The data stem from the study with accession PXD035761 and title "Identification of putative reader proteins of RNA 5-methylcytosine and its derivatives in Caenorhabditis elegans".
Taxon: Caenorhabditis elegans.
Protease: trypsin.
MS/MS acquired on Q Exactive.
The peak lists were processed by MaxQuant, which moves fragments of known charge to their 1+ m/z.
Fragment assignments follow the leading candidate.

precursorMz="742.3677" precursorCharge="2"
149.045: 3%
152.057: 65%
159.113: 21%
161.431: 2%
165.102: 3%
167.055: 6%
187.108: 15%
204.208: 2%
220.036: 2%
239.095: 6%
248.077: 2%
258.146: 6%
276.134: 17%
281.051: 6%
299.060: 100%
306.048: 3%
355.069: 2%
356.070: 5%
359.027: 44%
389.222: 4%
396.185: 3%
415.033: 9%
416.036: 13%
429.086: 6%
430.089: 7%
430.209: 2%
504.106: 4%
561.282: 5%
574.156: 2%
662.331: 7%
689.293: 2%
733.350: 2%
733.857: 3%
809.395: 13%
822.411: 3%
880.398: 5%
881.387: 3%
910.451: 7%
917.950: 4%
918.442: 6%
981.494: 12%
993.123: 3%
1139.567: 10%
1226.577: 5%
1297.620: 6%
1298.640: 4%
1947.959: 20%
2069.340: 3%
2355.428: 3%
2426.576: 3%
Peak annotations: [(561.282, "y5"), (662.331, "y6 +T"), (809.395, "y7 +F"), (910.451, "y8 +T"), (981.494, "y9 +A"), (1139.567, "y11 +SA"), (1226.577, "y12 +S"), (1297.620, "y13 +A"), (187.108, "b2 +SV"), (258.146, "b3 +A"), (822.411, "b9"), (159.113, "a2"), (733.350, "precursor-H2O++"), (733.857, "precursor-NH3++")]
Peptide call: SVASSAATFTAEDVK, probability 99%
Calculated monoisotopic mass: 1482.7202 Da
Precursor error: +0.4 ppm
Matched intensity: 23%
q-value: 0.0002